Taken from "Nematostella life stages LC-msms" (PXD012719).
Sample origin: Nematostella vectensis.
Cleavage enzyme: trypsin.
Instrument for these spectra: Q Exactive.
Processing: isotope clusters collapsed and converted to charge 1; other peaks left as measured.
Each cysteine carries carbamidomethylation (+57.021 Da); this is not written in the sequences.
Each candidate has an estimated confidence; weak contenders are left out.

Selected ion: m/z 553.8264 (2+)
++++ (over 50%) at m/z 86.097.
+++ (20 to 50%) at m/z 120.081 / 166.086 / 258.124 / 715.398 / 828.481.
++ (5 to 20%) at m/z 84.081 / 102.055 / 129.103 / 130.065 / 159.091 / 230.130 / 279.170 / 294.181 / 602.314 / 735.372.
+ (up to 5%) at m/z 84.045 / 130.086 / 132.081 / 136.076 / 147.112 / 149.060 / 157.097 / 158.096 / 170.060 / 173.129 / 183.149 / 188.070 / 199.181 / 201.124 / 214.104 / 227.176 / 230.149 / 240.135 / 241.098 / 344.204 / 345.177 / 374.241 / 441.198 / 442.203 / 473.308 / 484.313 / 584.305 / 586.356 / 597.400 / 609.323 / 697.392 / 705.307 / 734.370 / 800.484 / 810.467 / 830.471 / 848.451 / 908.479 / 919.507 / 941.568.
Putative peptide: SGSLKEILIF (confidence 98%)
Mods: none; Molecular formula: C52H87N11O15; Monoisotopic mass: 1105.6383 Da; Mass error: -0.1 ppm; Intensity explained: 69%; Cleavages seen: 5 of 9; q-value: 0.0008; Protein match: ADF-H domain-containing protein (NEMVEDRAFT_v1g236760, A7RYS8); Protein positions: 94-103; Termini: one end was not made by the enzyme; Stretches of unproven order: S1-L4, K5-E6
Assigned peaks:
mz,ion
166.086,y1
279.170,y2
345.177,b4
602.314,b6
715.398,b7
828.481,b8
941.568,b9
584.305,b6-18
697.392,b7-18
810.467,b8-18
800.484,a8
173.129,internal SL-28
199.181,internal IL-28
201.124,internal SL
227.176,internal IL
484.313,internal LKEI
84.045,immonium E-18
84.081,immonium K-17
86.097,immonium L/I
102.055,immonium E
120.081,immonium F